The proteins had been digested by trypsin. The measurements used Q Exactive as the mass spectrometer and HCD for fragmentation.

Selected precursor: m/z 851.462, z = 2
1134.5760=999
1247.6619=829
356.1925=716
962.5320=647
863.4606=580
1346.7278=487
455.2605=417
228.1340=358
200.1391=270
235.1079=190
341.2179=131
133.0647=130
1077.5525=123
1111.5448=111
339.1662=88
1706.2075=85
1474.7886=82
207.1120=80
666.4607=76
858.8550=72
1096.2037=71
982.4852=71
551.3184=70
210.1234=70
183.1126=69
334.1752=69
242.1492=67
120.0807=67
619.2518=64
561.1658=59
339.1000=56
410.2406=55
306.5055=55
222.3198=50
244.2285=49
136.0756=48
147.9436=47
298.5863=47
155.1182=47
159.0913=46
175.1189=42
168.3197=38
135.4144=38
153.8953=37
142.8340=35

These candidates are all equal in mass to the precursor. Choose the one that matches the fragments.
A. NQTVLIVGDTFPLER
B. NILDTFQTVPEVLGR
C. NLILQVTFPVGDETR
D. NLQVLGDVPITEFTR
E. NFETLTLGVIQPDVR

(D)
Totals of matched b and y ions: 1 for A, 4 for B, 4 for C, 11 for D and 1 for E.

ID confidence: high
Ion assignments:
120.0807 → F immonium
175.1189 → y1
200.1391 → a2
210.1234 → b2-H2O
228.1340 → b2
242.1492 → internal LQ
339.1662 → b3-NH3
341.2179 → internal LQV
356.1925 → b3
455.2605 → b4
551.3184 → b5-NH3
863.4606 → y7
962.5320 → y8
1077.5525 → y9
1134.5760 → y10
1247.6619 → y11
1346.7278 → y12
1474.7886 → y13